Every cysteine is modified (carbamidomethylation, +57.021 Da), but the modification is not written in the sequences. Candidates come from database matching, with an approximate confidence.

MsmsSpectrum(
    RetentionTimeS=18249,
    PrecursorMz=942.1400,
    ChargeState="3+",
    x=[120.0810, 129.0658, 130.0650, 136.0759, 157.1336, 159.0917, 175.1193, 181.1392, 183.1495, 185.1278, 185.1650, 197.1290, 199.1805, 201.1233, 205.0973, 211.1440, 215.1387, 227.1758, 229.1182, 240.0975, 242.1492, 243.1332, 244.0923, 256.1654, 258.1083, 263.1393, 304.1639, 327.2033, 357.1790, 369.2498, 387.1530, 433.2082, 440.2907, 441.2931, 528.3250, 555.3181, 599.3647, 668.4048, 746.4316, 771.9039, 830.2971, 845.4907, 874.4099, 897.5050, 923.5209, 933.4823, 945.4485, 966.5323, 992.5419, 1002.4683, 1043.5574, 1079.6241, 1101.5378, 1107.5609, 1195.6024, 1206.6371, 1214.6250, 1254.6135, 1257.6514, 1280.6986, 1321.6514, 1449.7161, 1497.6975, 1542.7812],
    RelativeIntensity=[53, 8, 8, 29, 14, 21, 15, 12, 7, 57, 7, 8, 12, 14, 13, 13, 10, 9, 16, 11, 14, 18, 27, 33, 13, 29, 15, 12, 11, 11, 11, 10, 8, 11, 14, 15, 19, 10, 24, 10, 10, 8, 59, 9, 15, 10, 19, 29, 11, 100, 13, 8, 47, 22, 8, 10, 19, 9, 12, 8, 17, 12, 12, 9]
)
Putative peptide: AIALADLNNDGWQDLLVGAPYYFER (confidence 0.99)
Mods: none
Formula: C130H190N32O39
Precursor mass error: +4.0 ppm
Intensity explained: 57%
From protein: Integrin alpha-3 (ITGA3, P26006)
Measured neutral mass: 2823.398 Da
Residues the ladder does not order: A1-I2, N8-W12, Q13-D14, P20-F23
Ions assigned:
1002.47	y8
874.41	y6
185.13	b2
120.08	immonium F
1101.54	y9
256.17	b3
136.08	immonium Y
244.09	int(QD)
159.09	immonium W
1214.63	y10
945.45	y7
229.12	int(DL)
175.12	y1
304.16	y2
555.32	b6
157.13	a2
201.12	int(DL-CO)
199.18	int(LL-CO)
1497.70	b14
369.25	b4
357.18	int(QDL)
668.40	b7
1254.61	b12
227.18	int(LL)
440.29	b5
129.07	int(GA)

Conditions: The biological source of the sample is Homo sapiens. The study compares protein turnover and steady-state protein levels between the diploid RPE-1 cell line and a trisomic derivative. Fully SILAC-labelled cells were pulsed with azidohomoalanine (AHA) and chased for several time points, and steady-state levels were compared by standard SILAC mixing of the two cell lines. The sample: material: cells. Ions fragmented via HCD.